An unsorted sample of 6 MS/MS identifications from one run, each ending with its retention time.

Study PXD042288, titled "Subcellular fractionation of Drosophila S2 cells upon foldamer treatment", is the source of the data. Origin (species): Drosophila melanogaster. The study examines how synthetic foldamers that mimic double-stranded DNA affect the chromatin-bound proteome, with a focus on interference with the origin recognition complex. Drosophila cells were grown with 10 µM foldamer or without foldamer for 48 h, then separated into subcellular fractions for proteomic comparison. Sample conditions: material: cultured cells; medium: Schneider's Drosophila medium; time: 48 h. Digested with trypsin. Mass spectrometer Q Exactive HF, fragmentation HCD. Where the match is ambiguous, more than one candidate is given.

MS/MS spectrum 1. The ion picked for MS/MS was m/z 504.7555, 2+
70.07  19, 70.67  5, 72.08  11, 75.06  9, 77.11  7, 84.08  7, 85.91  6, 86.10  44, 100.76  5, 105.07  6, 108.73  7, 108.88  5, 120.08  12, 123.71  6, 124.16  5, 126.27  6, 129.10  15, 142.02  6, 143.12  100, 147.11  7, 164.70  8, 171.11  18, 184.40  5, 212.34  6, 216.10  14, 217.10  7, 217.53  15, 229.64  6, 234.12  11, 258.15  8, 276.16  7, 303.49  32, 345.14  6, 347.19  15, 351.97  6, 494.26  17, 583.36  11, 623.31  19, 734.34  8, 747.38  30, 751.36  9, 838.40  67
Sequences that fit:
1) GISQEFAEK (99%)
Fragment matches:
* 143.12 = a2
* 838.40 = y7
* 86.10 = immonium L/I
* 623.31 = y5
* 171.11 = b2
* 494.26 = y4
* 129.10 = y1-H2O
* 347.19 = y3
* 216.10 = int(SQ)
* 120.08 = immonium F
* 751.36 = y6
* 734.34 = y6-NH3
* 258.15 = b3
* 147.11 = y1
* 276.16 = y2
* 84.08 = immonium K-NH3
* 345.14 = int(SQE)
RT: 32.8 min

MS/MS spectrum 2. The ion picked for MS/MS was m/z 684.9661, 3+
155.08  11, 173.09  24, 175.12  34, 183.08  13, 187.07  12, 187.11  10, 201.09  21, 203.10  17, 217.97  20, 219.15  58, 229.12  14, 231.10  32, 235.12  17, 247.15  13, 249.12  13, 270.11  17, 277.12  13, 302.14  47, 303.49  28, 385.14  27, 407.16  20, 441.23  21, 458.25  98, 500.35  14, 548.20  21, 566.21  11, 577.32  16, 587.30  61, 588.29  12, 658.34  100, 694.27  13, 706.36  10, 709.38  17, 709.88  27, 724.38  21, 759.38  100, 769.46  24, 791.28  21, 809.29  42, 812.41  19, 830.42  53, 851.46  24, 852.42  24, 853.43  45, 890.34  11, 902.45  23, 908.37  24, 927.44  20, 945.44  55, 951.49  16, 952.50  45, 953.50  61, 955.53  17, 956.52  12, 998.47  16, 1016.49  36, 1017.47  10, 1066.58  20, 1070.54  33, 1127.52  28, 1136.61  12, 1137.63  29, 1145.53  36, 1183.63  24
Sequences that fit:
1) EASDYQDVEADATAEPWR (99%)
Fragment matches:
* 759.38 = y6
* 658.34 = y5
* 458.25 = y3
* 587.30 = y4
* 945.44 = y8
* 830.42 = y7
* 302.14 = int(TAE)
* 809.29 = b7
* 1145.53 = y10
* 1016.49 = y9
* 175.12 = y1
* 1127.52 = y10-H2O
* 385.14 = b4-H2O
* 173.09 = a2
* 908.37 = b8
* 441.23 = y3-NH3
* 791.28 = b7-H2O
* 548.20 = b5-H2O
* 201.09 = b2
* 407.16 = int(DYQ)
* 927.44 = y8-H2O
* 812.41 = y7-H2O
* 270.11 = b3-H2O
* 998.47 = y9-H2O
* 229.12 = int(VE)
* 183.08 = b2-H2O
* 694.27 = b6
* 187.07 = int(AD)
* 890.34 = b8-H2O
* 566.21 = b5
Likely interfering peptide: FVAEGEPHIDGEPGDLIVR/3 at m/z 684.01, with b2 247.15, y4 500.35, y7 769.46, y10 1070.54, y11 1183.63
RT: 50.1 min

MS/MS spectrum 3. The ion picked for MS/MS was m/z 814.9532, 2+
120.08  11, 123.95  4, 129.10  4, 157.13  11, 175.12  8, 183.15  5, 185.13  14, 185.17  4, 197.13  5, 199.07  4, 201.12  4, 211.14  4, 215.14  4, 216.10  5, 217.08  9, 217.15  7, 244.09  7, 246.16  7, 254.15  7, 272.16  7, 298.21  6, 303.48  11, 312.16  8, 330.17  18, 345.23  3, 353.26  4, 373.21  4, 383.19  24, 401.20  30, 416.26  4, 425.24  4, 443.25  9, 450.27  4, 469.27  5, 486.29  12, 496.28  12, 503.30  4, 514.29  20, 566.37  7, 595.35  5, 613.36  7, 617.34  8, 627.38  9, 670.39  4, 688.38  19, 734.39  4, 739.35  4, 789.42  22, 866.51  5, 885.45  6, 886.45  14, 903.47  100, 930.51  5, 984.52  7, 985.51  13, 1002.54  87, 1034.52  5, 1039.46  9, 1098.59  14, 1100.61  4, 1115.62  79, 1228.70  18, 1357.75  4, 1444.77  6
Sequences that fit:
1) ALSEILVNTANSAVAR (99%)
Fragment matches:
* 903.47 = y9
* 1002.54 = y10
* 1115.62 = y11
* 401.20 = b4
* 383.19 = b4-H2O
* 789.42 = y8
* 514.29 = b5
* 688.38 = y7
* 330.17 = int(LSE)
* 1228.70 = y12
* 185.13 = b2
* 1098.59 = y11-NH3
* 985.51 = y10-NH3
* 486.29 = a5
* 496.28 = b5-H2O
* 157.13 = a2
* 627.38 = b6
* 217.08 = int(SE)
* 443.25 = int(LSEI)
* 175.12 = y1
* 312.16 = int(LSE-H2O)
* 617.34 = y6
* 984.52 = y10-H2O
* 246.16 = y2
* 254.15 = b3-H2O
* 272.16 = b3
* 885.45 = y9-H2O
* 1444.77 = y14
* 216.10 = int(NT)
* 199.07 = int(SE-H2O)
* 1357.75 = y13
* 503.30 = y5
* 201.12 = int(LS)
* 373.21 = a4
* 416.26 = y4
* 345.23 = y3
RT: 53.4 min

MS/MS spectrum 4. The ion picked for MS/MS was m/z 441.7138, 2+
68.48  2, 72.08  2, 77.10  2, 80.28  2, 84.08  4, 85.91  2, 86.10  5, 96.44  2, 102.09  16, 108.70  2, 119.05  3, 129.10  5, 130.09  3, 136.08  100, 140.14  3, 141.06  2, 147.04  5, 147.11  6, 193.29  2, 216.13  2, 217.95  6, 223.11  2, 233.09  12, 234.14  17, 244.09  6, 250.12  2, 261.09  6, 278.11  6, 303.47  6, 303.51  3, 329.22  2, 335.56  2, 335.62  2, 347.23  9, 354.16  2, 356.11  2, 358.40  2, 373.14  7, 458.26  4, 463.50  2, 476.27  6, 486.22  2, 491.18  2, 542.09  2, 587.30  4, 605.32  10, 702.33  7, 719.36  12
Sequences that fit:
1) YNEELSK (99%)
Fragment matches:
* 136.08 = immonium Y
* 234.14 = y2
* 719.36 = y6
* 605.32 = y5
* 347.23 = y3
* 702.33 = y6-NH3
* 373.14 = int(NEE)
* 261.09 = b2-NH3
* 476.27 = y4
* 278.11 = b2
* 244.09 = int(NE)
* 147.11 = y1
* 129.10 = y1-H2O
* 86.10 = immonium L/I
* 587.30 = y5-H2O
* 84.08 = immonium K-NH3
* 458.26 = y4-H2O
* 130.09 = y1-NH3
* 216.13 = y2-H2O
* 250.12 = a2
* 329.22 = y3-H2O
* 486.22 = int(NEEL)
RT: 25.0 min

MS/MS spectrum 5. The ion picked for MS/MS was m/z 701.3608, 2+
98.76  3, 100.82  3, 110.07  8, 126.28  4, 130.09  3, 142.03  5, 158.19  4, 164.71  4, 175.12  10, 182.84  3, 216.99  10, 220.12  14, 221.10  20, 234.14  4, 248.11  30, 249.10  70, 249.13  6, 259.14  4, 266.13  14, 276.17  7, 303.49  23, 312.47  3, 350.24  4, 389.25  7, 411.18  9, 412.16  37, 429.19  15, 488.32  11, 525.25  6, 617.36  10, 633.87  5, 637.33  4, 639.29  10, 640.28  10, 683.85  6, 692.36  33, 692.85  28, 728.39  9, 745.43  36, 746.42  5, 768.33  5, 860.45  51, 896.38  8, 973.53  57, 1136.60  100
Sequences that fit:
1) QHYLDQEVLTR (99%)
Fragment matches:
* 1136.60 = y9
* 249.10 = b2-NH3
* 973.53 = y8
* 860.45 = y7
* 412.16 = b3-NH3
* 745.43 = y6
* 692.36 = precursor-H2O²⁺
* 248.11 = b2-H2O
* 692.85 = precursor-NH3²⁺
* 429.19 = b3
* 266.13 = b2
* 488.32 = y4
* 639.29 = b5-H2O
* 617.36 = y5
* 640.28 = b5-NH3
* 175.12 = y1
* 411.18 = b3-H2O
* 728.39 = y6-NH3
* 110.07 = immonium H
* 389.25 = y3
* 276.17 = y2
* 768.33 = b6-NH3
* 637.33 = y10²⁺
* 259.14 = y2-NH3
RT: 37.1 min

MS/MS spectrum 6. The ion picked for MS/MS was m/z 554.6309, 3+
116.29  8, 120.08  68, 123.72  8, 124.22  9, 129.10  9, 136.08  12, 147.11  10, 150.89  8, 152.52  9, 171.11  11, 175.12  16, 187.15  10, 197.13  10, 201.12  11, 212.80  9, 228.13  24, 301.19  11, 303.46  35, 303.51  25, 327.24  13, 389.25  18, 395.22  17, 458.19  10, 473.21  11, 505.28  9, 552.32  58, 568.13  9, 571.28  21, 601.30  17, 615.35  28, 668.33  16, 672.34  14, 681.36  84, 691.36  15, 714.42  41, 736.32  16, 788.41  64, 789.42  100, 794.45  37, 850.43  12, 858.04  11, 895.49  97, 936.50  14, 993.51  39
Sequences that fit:
1) LNVEDPVTLEYITR (99%)
Fragment matches:
* 895.49 = y7
* 681.36 = y5
* 552.32 = y4
* 794.45 = y6
* 228.13 = b2
* 571.28 = b5
* 389.25 = y3
* 668.33 = b6
* 175.12 = y1
* 850.43 = b8-H2O
* 136.08 = immonium Y
* 458.19 = int(NVED)
RT: 57.4 min